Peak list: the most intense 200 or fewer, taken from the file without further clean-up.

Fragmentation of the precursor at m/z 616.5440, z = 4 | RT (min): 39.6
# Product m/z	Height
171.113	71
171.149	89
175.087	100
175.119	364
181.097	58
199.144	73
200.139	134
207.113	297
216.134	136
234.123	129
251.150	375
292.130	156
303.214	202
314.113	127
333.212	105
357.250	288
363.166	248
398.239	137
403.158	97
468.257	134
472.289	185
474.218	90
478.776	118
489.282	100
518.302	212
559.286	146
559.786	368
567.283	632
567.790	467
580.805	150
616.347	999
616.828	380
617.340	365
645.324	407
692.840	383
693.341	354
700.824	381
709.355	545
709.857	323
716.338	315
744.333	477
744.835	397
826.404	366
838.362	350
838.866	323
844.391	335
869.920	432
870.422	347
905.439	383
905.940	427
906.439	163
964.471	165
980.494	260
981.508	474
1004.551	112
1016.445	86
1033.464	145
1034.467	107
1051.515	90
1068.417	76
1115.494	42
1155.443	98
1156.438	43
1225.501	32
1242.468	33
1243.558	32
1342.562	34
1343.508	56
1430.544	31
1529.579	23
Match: YAQYQASSFQESLREENEKR (0.99)
Calculated mass: 2462.1462 Da | Precursor error: +0.3 ppm | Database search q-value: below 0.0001 | Neutral mass: 2462.147 Da
Ions assigned: 175.119 y1, 207.113 a2, 303.214 y2, 363.166 b3, 580.805 y9++, 645.324 y10++, 709.355 y11++, 709.857 y11++ isotope, 826.404 y13++, 869.920 y14++, 870.422 y14++ isotope, 905.439 y15++, 905.940 y15++ isotope, 906.439 y15++ 2nd isotope

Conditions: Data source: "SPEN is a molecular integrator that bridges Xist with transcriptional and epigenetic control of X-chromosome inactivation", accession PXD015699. The analysed material came from Mus musculus. Sample conditions: material: nuclear extract; extract: GFP-trap immunoprecipitate. The protease used was trypsin. Spectra from Q Exactive HF-X, fragmentation method HCD.